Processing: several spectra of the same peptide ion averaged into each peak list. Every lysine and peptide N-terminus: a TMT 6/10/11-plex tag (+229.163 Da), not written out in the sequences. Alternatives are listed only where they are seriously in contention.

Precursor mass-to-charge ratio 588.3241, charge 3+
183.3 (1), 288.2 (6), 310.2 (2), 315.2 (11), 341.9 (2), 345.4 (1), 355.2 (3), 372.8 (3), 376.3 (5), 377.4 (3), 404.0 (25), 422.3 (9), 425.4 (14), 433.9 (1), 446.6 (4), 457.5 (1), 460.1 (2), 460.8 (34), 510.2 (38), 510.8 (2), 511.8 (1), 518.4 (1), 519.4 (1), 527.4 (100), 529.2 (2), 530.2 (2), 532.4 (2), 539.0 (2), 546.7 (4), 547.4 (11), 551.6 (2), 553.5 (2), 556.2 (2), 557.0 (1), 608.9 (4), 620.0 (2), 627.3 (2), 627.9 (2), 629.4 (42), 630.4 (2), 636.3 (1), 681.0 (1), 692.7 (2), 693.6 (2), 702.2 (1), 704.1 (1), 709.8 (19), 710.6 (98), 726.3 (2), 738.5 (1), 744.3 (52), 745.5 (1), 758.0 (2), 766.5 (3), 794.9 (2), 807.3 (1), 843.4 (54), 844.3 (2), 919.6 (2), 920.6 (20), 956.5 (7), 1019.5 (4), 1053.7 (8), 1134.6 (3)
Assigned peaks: y2 288.2, y5++ 315.2, y6++ 372.8, y7++ 422.3, b6++ 460.8, b7++ 510.2, y9++ 527.4, y4 532.4, b3 547.4, y10++ 608.9, y5 629.4, y5 M+1 630.4, b4 710.6, y6 744.3, y6 M+1 745.5, b12++ 794.9, y7 843.4, y7 M+1 844.3, b6 920.6, y8 956.5, b7 1019.5, y9 1053.7, b8 1134.6
Putative peptide: GFLYPIVDPEDIR (99%)
Monoisotopic mass: 1761.9504 Da
Intensity explained: 80%
Stretches of unproven order: G1-L3, E10-D11

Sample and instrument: The specimen is from Zea mays. Which fragmentation method? CID. Fragment m/z values are accurate only to about 0.5.